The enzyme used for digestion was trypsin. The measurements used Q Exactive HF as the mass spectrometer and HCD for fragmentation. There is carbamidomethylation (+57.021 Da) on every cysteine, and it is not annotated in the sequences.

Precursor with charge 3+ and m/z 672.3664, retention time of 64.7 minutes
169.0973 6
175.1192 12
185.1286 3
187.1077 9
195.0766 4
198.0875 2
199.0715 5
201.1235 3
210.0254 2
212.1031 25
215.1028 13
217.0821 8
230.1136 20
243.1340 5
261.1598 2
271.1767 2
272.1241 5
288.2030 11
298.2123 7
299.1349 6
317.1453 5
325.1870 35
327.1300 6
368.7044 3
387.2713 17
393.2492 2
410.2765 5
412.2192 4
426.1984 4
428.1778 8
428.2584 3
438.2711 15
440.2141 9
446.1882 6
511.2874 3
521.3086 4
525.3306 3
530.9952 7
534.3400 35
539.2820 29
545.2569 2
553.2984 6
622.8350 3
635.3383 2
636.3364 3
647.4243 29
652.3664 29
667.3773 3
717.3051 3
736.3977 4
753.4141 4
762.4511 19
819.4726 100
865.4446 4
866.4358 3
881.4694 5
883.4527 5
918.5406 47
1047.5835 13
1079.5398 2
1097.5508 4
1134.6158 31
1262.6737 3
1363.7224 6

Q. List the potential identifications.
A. VDPNLITQSEVGDLFVIR
Probability: 0.99

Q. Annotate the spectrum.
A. {"y1 +R": 175.1192, "y2 +I": 288.2030, "y3 +V": 387.2713, "y4 +F": 534.3400, "y5 +L": 647.4243, "y6 +D": 762.4511, "y7 +G": 819.4726, "y8 +V": 918.5406, "y9 +E": 1047.5835, "y10 +S": 1134.6158, "y11 +Q": 1262.6737, "y12 +T": 1363.7224, "b2 +VD": 215.1028, "b4 +PN": 426.1984, "b5 +L": 539.2820, "b6 +I": 652.3664, "b7 +T": 753.4141, "b8 +Q": 881.4694, "b10 +SE": 1097.5508, "y2-NH3": 271.1767, "y11-H2O++": 622.8350, "b6-NH3": 635.3383, "b10-H2O": 1079.5398, "a2": 187.1077, "a5": 511.2874, "SE-H2O internal": 199.0715, "PN internal": 212.1031, "SE internal": 217.0821, "TQ internal": 230.1136, "LF internal": 261.1598, "VGD internal": 272.1241, "TQS-H2O internal": 299.1349, "TQS internal": 317.1453, "PNL internal": 325.1870, "DPN internal": 327.1300, "PNLI internal": 438.2711, "DPNL internal": 440.2141, "TQSE internal": 446.1882, "PNLITQ internal": 667.3773}

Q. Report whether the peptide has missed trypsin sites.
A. No, none.